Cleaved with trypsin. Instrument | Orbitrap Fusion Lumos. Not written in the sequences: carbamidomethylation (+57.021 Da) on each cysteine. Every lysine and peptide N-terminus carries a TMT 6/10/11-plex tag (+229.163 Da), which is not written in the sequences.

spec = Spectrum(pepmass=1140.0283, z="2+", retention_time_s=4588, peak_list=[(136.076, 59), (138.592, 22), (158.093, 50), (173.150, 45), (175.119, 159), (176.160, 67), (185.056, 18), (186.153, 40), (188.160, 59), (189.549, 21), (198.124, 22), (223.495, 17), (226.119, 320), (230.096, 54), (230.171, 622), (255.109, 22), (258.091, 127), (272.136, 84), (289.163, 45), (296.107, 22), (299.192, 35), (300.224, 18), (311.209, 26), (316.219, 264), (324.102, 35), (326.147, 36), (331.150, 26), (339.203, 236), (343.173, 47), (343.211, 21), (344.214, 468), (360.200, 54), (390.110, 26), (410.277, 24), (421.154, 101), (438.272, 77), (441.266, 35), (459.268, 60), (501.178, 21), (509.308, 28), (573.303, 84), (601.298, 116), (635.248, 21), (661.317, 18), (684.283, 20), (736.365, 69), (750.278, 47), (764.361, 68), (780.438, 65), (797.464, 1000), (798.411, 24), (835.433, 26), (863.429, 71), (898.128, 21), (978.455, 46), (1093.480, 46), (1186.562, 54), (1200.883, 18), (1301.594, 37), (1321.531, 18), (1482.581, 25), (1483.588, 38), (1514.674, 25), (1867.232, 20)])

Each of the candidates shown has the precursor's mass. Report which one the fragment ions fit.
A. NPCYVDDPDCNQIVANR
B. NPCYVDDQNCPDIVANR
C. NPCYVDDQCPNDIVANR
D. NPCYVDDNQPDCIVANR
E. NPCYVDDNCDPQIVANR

The answer is NPCYVDDNCDPQIVANR, option E.

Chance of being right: 99%
Matched peaks:
175.119  y1 +R
289.163  y2 +N
360.200  y3 +A
459.268  y4 +V
797.464  y7 +PQI
1186.562  y10 +NCD
1301.594  y11 +D
344.214  b1 +N
441.266  b2 +P
601.298  b3 +C
764.361  b4 +Y
863.429  b5 +V
978.455  b6 +D
1093.480  b7 +D
1482.581  b10 +NCD
158.093  y1-NH3
272.136  y2-NH3
343.173  y3-NH3
780.438  y7-NH3
316.219  a1
573.303  a3
736.365  a4
835.433  a5
198.124  PQ-CO internal
226.119  PQ internal
230.096  PC-CO internal
258.091  PC internal
296.107  CY-CO internal
324.102  CY internal
339.203  PQI internal
390.110  DNC internal
421.154  PCY internal
438.272  PQIV internal
501.178  CDPQ internal
509.308  PQIVA internal
635.248  PCYVD internal
750.278  PCYVDD internal
136.076  Y immonium
230.171  cleaved tag
1483.588  b10 isotope